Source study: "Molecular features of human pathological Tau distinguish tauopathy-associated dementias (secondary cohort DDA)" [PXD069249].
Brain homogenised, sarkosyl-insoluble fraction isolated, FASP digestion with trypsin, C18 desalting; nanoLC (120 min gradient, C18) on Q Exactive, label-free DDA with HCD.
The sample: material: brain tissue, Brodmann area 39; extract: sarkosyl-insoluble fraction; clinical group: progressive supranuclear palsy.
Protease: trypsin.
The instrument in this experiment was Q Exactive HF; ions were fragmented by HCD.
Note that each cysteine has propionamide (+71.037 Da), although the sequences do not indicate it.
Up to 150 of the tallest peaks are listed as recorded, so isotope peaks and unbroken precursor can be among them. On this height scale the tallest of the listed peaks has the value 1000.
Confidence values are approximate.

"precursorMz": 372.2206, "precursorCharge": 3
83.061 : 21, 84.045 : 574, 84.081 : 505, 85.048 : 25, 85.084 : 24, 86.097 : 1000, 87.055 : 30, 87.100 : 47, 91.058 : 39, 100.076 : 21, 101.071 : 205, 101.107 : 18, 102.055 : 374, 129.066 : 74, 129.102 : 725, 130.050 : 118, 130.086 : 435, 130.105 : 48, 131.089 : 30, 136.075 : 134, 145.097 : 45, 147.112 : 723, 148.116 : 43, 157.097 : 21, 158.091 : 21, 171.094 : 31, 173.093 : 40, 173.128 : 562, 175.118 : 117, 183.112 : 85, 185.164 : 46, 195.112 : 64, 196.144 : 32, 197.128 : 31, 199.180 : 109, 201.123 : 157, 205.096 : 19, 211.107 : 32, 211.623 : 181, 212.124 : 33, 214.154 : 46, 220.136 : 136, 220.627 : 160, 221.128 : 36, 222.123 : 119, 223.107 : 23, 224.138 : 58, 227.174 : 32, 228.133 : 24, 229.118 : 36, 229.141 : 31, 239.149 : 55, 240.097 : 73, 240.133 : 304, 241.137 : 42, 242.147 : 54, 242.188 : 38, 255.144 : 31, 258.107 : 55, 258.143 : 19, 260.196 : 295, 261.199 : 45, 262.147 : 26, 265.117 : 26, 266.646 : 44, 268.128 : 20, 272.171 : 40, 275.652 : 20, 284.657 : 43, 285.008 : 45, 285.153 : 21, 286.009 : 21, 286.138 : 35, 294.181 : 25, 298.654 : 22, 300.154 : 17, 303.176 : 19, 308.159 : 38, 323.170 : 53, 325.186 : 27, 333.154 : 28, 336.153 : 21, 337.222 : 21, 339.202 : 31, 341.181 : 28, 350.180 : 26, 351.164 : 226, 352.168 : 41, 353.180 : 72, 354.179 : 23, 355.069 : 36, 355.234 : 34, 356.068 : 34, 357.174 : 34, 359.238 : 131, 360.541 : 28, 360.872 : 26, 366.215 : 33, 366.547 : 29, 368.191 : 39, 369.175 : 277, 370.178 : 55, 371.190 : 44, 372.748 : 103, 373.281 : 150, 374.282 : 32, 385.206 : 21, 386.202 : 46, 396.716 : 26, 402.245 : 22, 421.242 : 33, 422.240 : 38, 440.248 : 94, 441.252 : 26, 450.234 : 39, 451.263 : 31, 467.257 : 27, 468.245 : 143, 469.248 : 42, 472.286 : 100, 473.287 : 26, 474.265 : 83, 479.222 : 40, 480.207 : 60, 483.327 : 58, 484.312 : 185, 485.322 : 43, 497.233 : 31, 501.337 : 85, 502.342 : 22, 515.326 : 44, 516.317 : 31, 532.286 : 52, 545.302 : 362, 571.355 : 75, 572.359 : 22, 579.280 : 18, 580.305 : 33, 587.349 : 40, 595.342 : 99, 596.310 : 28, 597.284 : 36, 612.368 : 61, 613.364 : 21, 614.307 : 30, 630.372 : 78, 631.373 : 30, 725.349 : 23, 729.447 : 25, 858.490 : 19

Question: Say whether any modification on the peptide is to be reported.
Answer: None.

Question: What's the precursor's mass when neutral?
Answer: In daltons, 1113.640, from (m/z − 1.00728) × 3.

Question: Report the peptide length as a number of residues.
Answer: Number of residues: 9.

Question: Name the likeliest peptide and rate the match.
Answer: QKEVEQLIK
Certainty: 0.99

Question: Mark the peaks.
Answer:
* 84.05 = immonium E-H2O
* 84.08 = immonium K-NH3
* 85.05 = immonium E-H2O iso1
* 85.08 = immonium K-NH3 iso1
* 86.10 = immonium L/I
* 87.10 = immonium L/I iso1
* 101.07 = a1+
* 101.11 = immonium K
* 102.06 = immonium E
* 129.10 = y1-H2O+
* 130.09 = y1-NH3+
* 130.11 = y1-H2O+ iso1
* 131.09 = y1-NH3+ iso1
* 147.11 = y1+
* 148.12 = y1+ iso1
* 239.15 = b2-H2O+
* 240.13 = b2-NH3+
* 241.14 = b2-NH3+ iso1
* 242.19 = y2-H2O+
* 260.20 = y2+
* 261.20 = y2+ iso1
* 298.65 = b5-H2O++
* 353.18 = int EQL-H2O
* 355.23 = int QLI
* 357.17 = int VEQ
* 366.22 = precursor-H2O+++
* 366.55 = precursor-H2O+++ iso1
* 368.19 = b3-H2O+
* 369.18 = b3-NH3+
* 370.18 = b3-NH3+ iso1
* 371.19 = int EQL
* 386.20 = b3+
* 467.26 = b4-H2O+
* 468.25 = b4-NH3+
* 469.25 = b4-NH3+ iso1
* 483.33 = y4-H2O+
* 484.31 = y4-NH3+
* 501.34 = y4+
* 502.34 = y4+ iso1
* 597.28 = b5-NH3+
* 612.37 = y5-H2O+
* 614.31 = b5+
* 725.35 = b6-NH3+
* 729.45 = y6+
* 858.49 = y7+